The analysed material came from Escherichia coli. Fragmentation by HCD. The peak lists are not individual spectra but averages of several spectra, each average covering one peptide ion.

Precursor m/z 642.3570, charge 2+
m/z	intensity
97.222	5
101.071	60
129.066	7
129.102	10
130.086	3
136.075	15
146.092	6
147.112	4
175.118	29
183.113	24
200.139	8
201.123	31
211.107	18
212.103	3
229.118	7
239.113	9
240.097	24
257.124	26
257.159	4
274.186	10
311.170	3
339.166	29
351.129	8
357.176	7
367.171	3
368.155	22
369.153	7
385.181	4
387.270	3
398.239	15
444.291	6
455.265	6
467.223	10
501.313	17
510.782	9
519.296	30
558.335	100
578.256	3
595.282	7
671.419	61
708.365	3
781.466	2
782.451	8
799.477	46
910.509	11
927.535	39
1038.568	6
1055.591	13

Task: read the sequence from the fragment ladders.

Precursor m/z 642.3570 at 2+ works out to 1282.699 Da neutral mass.

The y-ion series, read from the C-terminus, with a start of 19.018 (water plus a proton):
y1 175.118: +156.100 = R
y2 274.186: +99.068 = V
y3 387.270: +113.084 = L/I
y4 444.291: +57.021 = G
y5 501.313: +57.022 = G
y6 558.335: +57.022 = G
y7 671.419: +113.084 = L/I
y8 799.477: +128.058 = Q
y9 927.535: +128.058 = Q
y10 1055.591: +128.056 = Q
The whole peptide (MH+) lies 228.12 above the last y ion, matching possibly D + L/I, or E + V (order not shown)

Here is the b series, read from the N-terminus and starting from a proton (1.007):
b2 229.118: +228.111 = possibly D + L/I, or E + V, or M + P (order not shown)
b3 357.176: +128.058 = Q

Sequence with mass gaps: [228.111]QQQLGGGLVR. I and L are not distinguished.

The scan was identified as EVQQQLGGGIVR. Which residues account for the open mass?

Gap 228.111 -> EV (228.111)
Whole peptide: calculated 1282.699 Da, measured 1282.699.

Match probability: 99%
Peak identities:
ion	m/z
immonium Q	101.071
y1	175.118
a2	201.123
b2-H2O	211.107
b2	229.118
internal QQ	257.124
y2-NH3	257.159
y2	274.186
b3-H2O	339.166
b3	357.176
internal QQQ	385.181
y3	387.270
y4	444.291
b4-H2O	467.223
y5	501.313
y6	558.335
b5-H2O	595.282
y7	671.419
b6-H2O	708.365
y8-NH3	782.451
y8	799.477
y9-NH3	910.509
y9	927.535
y10-NH3	1038.568
y10	1055.591